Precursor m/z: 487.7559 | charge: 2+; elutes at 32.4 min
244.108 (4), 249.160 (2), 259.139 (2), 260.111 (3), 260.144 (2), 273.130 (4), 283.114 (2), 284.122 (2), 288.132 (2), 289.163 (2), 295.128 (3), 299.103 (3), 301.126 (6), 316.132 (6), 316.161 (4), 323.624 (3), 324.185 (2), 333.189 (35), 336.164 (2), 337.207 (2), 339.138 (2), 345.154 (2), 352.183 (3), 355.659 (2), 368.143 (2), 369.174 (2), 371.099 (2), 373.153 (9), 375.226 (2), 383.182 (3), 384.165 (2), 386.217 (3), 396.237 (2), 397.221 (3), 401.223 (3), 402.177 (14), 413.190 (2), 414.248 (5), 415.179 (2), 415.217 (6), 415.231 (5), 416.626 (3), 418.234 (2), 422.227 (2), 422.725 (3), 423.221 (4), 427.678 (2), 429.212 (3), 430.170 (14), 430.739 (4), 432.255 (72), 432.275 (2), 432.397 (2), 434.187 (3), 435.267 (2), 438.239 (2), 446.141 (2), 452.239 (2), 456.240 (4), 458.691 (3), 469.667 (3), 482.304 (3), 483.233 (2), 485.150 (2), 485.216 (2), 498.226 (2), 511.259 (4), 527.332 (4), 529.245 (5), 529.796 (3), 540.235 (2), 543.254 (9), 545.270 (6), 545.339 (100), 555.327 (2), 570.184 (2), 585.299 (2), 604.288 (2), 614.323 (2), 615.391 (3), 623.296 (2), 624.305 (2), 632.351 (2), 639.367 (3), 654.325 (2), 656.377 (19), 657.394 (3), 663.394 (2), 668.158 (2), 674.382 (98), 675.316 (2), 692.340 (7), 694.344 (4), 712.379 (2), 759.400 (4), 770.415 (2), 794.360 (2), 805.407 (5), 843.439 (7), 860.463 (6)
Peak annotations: 333.19 (y3 +GTR) | 432.26 (y4 +V) | 545.34 (y5 +I) | 674.38 (y6 +E) | 860.46 (y7 +W) | 430.74 (y7++) | 301.13 (b3 +GGW) | 430.17 (b4 +E) | 543.25 (b5 +I) | 259.14 (y2-NH3) | 316.16 (y3-NH3) | 414.25 (y4-H2O) | 415.23 (y4-NH3) | 527.33 (y5-H2O) | 656.38 (y6-H2O) | 843.44 (y7-NH3) | 422.23 (y7-NH3++) | 283.11 (b3-H2O) | 624.31 (b6-H2O) | 273.13 (a3) | 402.18 (a4) | 244.11 (int(GW)) | 373.15 (int(GWE)) | 429.21 (int(WEI))
Rank 1: GGWEIVGTR (99%)
Monoisotopic mass: 973.4981 Da
Precursor mass error: -0.9 ppm
Share of listed intensity explained: 68%
Bond coverage: 5 of 8
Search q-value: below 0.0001
Source protein: 3-oxoacyl-(Acyl-carrier-protein) synthase III (CCNA_01509, A0A0H3C9K7)

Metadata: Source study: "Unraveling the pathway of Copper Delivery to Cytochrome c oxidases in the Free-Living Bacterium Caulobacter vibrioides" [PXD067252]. Sample: Caulobacter vibrioides NA1000. Recorded for this sample: strain: NA1000; material: whole cells. Proteolytic enzyme: trypsin. For these measurements the instrument was timsTOF Pro.